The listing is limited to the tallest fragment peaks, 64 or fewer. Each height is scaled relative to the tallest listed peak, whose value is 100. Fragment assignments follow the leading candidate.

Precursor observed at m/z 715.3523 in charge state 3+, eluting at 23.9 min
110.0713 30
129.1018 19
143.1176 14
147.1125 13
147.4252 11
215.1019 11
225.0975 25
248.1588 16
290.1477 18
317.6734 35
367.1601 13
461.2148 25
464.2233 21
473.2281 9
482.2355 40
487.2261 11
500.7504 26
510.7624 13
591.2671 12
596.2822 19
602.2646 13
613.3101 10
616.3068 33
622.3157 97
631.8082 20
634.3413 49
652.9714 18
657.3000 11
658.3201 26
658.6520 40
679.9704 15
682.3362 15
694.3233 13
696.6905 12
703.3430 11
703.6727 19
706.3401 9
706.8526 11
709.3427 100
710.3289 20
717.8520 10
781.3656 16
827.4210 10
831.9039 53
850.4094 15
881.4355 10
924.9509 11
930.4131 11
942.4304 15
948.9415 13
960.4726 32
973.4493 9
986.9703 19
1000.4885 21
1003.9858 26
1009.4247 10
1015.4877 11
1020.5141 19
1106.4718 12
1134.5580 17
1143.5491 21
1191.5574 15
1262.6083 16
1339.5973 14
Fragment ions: 147.1125 y1+; 248.1588 y2+; 850.4094 y7+; 1020.5141 y9+; 510.7624 y9++; 1134.5580 y10+; 1262.6083 y12+; 631.8082 y12++; 682.3362 y13++; 717.8520 y14++; 831.9039 y16++; 881.4355 y17++; 924.9509 y18++; 960.4726 y19++; 1003.9858 y20++; 225.0975 b2+; 482.2355 b5+; 290.1477 b6++; 710.3289 b7+; 781.3656 b8+; 591.2671 b13++; 948.9415 b19++; 129.1018 y1-H2O+; 464.2233 b5-H2O+; 461.2148 b10-H2O++; 709.3427 precursor-H2O+++; 110.0713 immonium H
Proposed peptide: HSASVPMATGANGLETKDETK (prob. 0.90)
Modifications: none
Formula: C88H146N26O34S
Theoretical neutral mass: 2143.0215 Da
Error: +6.3 ppm
Observed mass: 2143.035 Da

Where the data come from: Fragmentation: HCD. Source: synthetic peptides.